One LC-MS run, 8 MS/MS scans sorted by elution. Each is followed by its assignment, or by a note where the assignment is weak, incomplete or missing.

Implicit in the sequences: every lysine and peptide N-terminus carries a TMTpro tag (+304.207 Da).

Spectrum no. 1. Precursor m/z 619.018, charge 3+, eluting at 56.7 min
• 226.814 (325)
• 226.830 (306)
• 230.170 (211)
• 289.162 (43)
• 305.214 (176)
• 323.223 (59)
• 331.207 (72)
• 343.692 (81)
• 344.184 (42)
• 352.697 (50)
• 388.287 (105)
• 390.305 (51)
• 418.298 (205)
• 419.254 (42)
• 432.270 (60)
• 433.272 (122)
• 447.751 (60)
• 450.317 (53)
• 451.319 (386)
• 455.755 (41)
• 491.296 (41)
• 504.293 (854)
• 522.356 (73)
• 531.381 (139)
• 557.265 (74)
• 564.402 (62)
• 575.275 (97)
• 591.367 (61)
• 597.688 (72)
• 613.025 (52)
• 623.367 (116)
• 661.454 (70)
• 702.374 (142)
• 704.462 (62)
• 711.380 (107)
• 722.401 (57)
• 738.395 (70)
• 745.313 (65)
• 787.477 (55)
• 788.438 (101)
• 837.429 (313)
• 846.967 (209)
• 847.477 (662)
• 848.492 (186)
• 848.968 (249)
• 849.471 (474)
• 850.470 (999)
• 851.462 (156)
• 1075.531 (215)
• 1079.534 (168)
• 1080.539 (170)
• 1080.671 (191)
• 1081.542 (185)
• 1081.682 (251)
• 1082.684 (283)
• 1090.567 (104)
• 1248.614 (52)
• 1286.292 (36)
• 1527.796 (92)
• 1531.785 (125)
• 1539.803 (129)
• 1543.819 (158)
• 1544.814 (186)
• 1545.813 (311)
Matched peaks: 451.319 is y1; 623.367 is y3; 738.395 is y4; 447.751 is y5++; 504.293 is y6++; 418.298 is b1; 531.381 is b2; 847.477 is b5; 702.374 is b10++; 390.305 is a1; 305.214 is intact tag
Sequences that fit:
1. LISNDLRDGDK via the M+1 peak | fair
2. LISN(deam)DLRDGDK | speculative
A deamidated peptide is hard to tell from a heavier isotope of the unmodified one.

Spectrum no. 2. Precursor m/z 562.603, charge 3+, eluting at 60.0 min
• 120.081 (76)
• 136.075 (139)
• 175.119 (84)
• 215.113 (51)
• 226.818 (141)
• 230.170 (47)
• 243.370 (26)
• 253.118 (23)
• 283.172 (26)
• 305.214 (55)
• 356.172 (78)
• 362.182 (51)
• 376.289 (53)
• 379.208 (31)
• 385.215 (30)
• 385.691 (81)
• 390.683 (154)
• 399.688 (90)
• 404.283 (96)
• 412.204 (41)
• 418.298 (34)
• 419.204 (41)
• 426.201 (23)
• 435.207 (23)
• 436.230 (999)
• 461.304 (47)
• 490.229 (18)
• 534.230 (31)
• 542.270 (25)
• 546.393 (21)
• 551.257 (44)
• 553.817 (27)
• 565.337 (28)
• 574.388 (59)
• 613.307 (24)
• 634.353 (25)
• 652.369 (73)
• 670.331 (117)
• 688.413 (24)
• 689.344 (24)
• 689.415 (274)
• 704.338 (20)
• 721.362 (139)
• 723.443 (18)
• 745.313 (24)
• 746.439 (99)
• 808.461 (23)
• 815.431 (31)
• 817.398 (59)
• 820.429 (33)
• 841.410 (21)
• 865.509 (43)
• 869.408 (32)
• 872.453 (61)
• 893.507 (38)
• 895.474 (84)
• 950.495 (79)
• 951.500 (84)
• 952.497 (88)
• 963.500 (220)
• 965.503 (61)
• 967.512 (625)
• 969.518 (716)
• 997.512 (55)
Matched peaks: 175.119 is y1; 379.208 is y3; 542.270 is y4; 613.307 is y5; 670.331 is y6; 817.398 is y7; 356.172 is b4++; 399.688 is b5++; 869.408 is b6; 435.207 is b6++; 215.113 is y2-NH3; 362.182 is y3-NH3; 390.683 is b5-H2O++; 426.201 is b6-H2O++; 841.410 is a6; 120.081 is immonium F; 136.075 is immonium Y; 305.214 is intact tag
Sequences that fit:
1. HGD(-h2o)DSAFGAYFGR | tentative
2. HGDD(-h2o)SAFGAYFGR | tentative
Too few site-determining ions to place the modification firmly.

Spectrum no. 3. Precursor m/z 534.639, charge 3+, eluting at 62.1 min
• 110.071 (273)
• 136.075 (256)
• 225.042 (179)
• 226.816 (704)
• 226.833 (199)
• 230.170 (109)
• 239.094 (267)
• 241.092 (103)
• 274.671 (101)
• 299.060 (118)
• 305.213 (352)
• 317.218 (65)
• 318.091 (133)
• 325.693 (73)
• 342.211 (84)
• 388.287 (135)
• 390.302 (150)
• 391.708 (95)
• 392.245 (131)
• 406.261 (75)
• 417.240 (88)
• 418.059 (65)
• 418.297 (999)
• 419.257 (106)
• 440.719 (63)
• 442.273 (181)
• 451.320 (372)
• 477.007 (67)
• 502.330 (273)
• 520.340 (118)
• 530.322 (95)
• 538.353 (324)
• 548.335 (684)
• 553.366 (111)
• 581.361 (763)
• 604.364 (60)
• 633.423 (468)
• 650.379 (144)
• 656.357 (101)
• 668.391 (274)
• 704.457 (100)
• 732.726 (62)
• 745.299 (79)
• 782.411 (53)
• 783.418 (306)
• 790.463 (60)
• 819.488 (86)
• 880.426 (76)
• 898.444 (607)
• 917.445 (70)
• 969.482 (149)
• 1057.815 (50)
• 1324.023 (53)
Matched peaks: 451.320 is y1; 520.340 is y2; 633.423 is y3; 317.218 is y3++; 704.457 is y4; 819.488 is y5; 418.297 is b1; 581.361 is b2; 668.391 is b3; 783.418 is b4; 898.444 is b5; 969.482 is b6; 502.330 is y2-H2O; 650.379 is b3-H2O; 390.302 is a1; 553.366 is a2; 318.091 is internal SDD; 136.075 is immonium Y; 305.213 is intact tag
Sequences that fit:
1. LYSDDALS(-h2o)K | fair

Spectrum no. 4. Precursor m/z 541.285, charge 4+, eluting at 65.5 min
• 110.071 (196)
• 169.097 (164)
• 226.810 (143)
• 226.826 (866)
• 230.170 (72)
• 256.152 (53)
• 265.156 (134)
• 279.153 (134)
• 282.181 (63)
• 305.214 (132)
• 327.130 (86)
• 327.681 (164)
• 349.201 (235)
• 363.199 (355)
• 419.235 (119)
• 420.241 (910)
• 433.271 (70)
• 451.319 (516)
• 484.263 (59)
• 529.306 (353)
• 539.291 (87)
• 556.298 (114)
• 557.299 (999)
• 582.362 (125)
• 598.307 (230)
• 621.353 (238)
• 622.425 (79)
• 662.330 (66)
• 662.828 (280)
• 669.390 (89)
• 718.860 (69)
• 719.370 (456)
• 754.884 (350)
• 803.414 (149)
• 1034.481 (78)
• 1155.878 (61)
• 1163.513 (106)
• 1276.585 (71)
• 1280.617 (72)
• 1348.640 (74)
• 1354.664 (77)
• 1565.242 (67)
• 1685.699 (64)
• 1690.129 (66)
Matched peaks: nothing assigned
Sequences that fit: no reliable match

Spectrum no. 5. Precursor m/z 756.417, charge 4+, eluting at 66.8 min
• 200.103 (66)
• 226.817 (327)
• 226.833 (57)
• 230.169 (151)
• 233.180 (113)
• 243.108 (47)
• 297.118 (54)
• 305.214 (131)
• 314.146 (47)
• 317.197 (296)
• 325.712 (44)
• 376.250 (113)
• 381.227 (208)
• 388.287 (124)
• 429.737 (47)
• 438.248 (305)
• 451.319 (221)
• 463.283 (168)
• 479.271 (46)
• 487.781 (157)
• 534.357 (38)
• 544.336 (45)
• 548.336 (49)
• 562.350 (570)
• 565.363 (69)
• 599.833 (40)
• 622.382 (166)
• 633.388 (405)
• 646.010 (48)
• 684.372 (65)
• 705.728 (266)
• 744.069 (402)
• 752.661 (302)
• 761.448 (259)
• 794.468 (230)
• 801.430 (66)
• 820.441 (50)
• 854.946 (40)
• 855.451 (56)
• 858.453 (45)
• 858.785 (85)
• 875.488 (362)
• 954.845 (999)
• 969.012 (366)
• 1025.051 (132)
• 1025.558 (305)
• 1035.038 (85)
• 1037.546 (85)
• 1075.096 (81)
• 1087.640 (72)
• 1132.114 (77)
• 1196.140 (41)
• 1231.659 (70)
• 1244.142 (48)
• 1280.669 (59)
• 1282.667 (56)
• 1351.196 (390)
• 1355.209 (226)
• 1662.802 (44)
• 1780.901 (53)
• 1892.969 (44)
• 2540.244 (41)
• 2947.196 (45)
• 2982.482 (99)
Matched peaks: 451.319 is y1; 565.363 is y2; 622.382 is y3; 794.468 is y5; 854.946 is y10++; 646.010 is y12+++; 1025.051 is y13++; 376.250 is b1; 463.283 is b2; 562.350 is b3; 633.388 is b4; 761.448 is b5; 875.488 is b6; 1087.640 is b8; 548.336 is y2-NH3; 544.336 is b3-H2O; 534.357 is a3; 314.146 is internal AQN; 305.214 is intact tag; 855.451 is y10++ isotope; 1025.558 is y13++ isotope
Sequences that fit:
1. ASVAQNVILNETKDDATGNK with a sodium ion in place of a proton (+21.982 Da); the site is not settled | good

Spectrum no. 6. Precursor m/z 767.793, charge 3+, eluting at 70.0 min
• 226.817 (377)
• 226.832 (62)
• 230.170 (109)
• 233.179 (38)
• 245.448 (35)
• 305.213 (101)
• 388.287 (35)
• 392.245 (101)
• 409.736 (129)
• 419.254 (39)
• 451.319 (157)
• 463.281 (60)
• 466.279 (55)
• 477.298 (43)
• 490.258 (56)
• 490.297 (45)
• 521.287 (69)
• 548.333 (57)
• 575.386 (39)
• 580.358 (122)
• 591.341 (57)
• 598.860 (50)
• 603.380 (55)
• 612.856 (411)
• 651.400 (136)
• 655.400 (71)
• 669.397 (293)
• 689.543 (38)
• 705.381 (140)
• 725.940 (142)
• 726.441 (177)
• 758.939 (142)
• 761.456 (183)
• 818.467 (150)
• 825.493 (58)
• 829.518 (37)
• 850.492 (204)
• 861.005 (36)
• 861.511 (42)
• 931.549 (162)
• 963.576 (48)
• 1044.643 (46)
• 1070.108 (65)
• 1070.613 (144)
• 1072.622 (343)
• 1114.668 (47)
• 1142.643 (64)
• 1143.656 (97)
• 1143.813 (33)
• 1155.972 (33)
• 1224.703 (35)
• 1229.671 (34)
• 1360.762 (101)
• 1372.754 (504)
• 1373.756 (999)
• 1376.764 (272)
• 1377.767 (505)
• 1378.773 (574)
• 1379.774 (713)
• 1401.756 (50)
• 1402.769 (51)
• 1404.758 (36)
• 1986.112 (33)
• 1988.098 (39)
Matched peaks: 451.319 is y1; 580.358 is y2; 651.400 is y3; 850.492 is y5; 963.576 is y6; 521.287 is b2; 477.298 is b3++; 548.333 is b5++; 1224.703 is b6; 612.856 is b6++; 669.397 is b7++; 725.940 is b8++; 761.456 is b9++; 825.493 is b10++; 861.005 is b11++; 575.386 is internal KAA; 305.213 is intact tag; 726.441 is b8++ isotope; 861.511 is b11++ isotope
Sequences that fit:
1. TDKAAEIIAQAEK via the M+1 peak | firm
Calculated monoisotopic mass: 2299.3569 Da

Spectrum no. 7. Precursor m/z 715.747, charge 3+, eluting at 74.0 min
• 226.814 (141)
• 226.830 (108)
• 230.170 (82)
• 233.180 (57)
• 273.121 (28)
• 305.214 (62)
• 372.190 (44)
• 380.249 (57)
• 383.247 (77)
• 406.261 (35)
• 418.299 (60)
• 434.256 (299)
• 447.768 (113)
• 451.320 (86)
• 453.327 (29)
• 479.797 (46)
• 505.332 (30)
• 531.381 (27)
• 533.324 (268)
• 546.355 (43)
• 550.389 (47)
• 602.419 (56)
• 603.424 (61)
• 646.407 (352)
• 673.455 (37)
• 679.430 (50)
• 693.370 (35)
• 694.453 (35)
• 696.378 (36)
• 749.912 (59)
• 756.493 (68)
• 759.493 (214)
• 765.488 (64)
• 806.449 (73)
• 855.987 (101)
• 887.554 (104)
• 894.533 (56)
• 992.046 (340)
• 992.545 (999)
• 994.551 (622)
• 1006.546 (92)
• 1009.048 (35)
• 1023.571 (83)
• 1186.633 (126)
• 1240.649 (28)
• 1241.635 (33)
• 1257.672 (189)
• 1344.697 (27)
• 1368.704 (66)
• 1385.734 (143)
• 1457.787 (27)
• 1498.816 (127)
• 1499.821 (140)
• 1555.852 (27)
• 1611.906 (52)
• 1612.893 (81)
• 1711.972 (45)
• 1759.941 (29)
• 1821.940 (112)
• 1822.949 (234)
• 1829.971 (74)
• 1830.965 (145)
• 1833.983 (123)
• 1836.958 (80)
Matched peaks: 694.453 is y3; 765.488 is y4; 383.247 is y4++; 894.533 is y5; 447.768 is y5++; 1023.571 is y6; 1186.633 is y7; 1257.672 is y8; 1385.734 is y9; 693.370 is y9++; 1498.816 is y10; 749.912 is y10++; 1611.906 is y11; 806.449 is y11++; 855.987 is y12++; 434.256 is b1; 533.324 is b2; 646.407 is b3; 759.493 is b4; 887.554 is b5; 1006.546 is y6-NH3; 1240.649 is y8-NH3; 1368.704 is y9-NH3; 406.261 is a1; 505.332 is a2; 305.214 is intact tag; 1499.821 is y10 isotope
Sequences that fit:
1. EVILQAYEEASKR via the M+1 peak | firm
Calculated monoisotopic mass: 2143.2134 Da

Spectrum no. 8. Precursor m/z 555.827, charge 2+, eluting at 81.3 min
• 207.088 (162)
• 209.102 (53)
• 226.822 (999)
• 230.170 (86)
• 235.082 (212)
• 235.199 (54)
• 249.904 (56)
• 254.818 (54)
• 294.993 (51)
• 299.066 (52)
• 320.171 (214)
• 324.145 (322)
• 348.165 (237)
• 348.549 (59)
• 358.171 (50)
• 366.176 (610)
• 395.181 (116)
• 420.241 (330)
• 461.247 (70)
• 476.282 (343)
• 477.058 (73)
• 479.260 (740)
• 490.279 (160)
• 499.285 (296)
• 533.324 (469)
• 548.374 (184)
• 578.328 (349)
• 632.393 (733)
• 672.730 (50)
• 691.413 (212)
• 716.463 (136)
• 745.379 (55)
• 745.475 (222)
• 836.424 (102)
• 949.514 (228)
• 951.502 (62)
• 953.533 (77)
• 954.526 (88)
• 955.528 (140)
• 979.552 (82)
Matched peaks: 366.176 is y3; 479.260 is y4; 578.328 is y5; 691.413 is y6; 420.241 is b1; 533.324 is b2; 632.393 is b3; 745.475 is b4; 979.552 is b6; 490.279 is b6++; 348.165 is y3-H2O; 461.247 is y4-H2O; 207.088 is internal D(-h2o)H-CO; 235.082 is internal D(-h2o)H
Sequences that fit:
1. DIVID(-h2o)HL | good
Calculated monoisotopic mass: 1109.6405 Da

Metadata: enzyme=trypsin. Instrument | Orbitrap Fusion Lumos.